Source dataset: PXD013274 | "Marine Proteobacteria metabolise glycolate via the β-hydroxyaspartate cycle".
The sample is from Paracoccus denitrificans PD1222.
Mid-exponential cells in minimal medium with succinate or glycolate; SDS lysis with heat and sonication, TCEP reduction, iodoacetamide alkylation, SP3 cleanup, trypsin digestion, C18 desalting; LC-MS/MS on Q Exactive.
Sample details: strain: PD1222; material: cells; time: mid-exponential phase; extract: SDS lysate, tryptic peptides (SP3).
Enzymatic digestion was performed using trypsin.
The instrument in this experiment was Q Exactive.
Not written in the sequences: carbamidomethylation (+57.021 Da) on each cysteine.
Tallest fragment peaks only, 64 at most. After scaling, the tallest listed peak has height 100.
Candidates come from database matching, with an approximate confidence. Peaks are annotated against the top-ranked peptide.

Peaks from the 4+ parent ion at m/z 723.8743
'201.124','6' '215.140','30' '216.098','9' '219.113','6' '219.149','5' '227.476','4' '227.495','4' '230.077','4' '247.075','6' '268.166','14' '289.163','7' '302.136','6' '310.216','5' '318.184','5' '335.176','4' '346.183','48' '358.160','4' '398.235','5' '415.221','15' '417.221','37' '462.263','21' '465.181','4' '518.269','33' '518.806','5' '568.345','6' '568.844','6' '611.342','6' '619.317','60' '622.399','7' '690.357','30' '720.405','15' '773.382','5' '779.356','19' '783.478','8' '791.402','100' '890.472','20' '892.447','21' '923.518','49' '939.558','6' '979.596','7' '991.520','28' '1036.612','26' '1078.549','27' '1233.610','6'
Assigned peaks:
y(3) +GGR	289.16
y(4) +G	346.18
y(5) +A	417.22
y(6) +T	518.27
y(7) +T	619.32
y(8) +A	690.36
y(9) +T	791.40
y(10) +V	890.47
y(11) +T	991.52
y(12) +S	1078.55
b(2) +IT	215.14
b(4) +AE	415.22
b(10)	923.52
b(11) +L	1036.61
b(3)-H2O	268.17
int(TV)	201.12
int(SQ)	216.10
int(FA)	219.11
int(MD)	247.08
int(TAE)	302.14
int(PIV)	310.22
int(VFA)	318.18
int(FAMD)	465.18
Ranking:
- ITAEPIVAAGLVFAMDSQSTVTATTAGGGR - 90%
Mods: none; Molecular formula: C124H206N34O43S; Monoisotopic mass: 2891.4699 Da; Share of listed intensity explained: 77%; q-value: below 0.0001; Observed mass: 2891.468 Da